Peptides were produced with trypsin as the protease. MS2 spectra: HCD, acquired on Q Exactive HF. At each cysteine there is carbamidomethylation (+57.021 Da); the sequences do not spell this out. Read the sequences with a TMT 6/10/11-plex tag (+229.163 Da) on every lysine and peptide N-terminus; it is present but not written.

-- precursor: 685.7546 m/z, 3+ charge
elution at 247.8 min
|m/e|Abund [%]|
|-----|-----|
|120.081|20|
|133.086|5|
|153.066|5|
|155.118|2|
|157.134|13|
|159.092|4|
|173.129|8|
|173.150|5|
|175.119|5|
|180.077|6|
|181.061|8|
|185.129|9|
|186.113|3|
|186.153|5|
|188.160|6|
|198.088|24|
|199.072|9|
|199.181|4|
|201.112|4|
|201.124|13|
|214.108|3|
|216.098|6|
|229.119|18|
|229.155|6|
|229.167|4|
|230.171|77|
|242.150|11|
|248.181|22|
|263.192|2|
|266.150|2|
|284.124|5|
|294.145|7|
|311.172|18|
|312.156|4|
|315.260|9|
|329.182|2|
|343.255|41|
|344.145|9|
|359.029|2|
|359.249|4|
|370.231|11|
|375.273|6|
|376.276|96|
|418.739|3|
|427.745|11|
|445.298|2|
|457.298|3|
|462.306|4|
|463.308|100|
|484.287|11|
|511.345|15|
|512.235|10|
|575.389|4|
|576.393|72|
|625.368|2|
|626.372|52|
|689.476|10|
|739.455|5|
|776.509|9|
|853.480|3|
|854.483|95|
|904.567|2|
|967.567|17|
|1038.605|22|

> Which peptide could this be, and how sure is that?
LPADLDLALQSILSK - very strong

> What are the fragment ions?
y2 = 463.31, y1 = 376.28, b6 = 854.48, cleaved tag = 230.17, y3 = 576.39, b4 = 626.37, b1 = 343.26, internal-QS-H2O = 198.09, b8 = 1038.61, internal-LQS-H2O = 311.17, internal-DL = 229.12, b7 = 967.57, b3 = 511.35, internal-LA-CO = 157.13, internal-SI = 201.12, internal-LQ = 242.15, internal-PADLD = 512.24, y4 = 689.48, y5 = 776.51, a1 = 315.26, internal-LA = 185.13, internal-DLD = 344.15, internal-SI-CO = 173.13, internal-QS = 216.10, b5 = 739.46, internal-PAD = 284.12, y1-NH3 = 359.25, internal-LQS = 329.18, y2-H2O = 445.30, y6 = 904.57

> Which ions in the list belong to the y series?
y1, y2, y3, y4, y5 and y6.

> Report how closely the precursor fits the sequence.
Error in ppm: +1.3 (calculated m/z 685.7537).

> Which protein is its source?
Acetyl-CoA carboxylase (ACC-2, R1DJU8), residues 322 to 336.

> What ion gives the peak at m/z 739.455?
m/z 739.455 is labelled b5, which refers to the first 5 residues (LPADL), charge 1+.